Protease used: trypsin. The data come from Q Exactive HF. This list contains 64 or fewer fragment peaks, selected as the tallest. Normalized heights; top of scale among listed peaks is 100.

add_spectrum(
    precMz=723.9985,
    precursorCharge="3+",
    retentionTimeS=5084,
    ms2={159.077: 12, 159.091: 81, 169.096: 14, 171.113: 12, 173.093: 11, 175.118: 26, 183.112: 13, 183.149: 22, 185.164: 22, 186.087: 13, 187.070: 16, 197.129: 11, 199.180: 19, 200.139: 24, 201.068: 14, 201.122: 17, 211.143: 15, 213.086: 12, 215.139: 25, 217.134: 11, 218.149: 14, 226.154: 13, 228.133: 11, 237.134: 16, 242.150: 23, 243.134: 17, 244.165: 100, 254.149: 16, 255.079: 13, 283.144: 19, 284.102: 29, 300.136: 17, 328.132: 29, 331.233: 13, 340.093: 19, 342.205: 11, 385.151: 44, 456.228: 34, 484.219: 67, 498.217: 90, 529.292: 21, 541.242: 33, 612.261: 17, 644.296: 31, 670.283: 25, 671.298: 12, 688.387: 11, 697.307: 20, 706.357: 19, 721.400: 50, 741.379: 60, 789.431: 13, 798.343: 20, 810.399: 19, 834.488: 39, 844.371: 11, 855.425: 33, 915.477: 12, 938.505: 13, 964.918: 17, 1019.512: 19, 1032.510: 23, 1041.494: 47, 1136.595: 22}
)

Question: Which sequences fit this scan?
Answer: C(nem)VGVGESDGSIWNPDGIDPK, confident, 99%

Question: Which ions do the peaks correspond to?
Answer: imm W at 159.091, a1 at 201.068, y2-H2O at 226.154, y2 at 244.165, a2 at 300.136, b2 at 328.132, b3 at 385.151, a4 at 456.228, b4 at 484.219, int. PDGID at 498.217, y5 at 529.292, b5 at 541.242, b6 at 670.283, y7 at 741.379, y8 at 855.425, y9 at 1041.494

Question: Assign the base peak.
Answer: The peak at m/z 244.165 comes from y2, that is, the last 2 residues (PK), charge 1+.

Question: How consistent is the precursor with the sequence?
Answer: Expected m/z 723.9968; deviation +2.4 ppm.

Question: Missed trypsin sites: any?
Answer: Missed cleavages: none.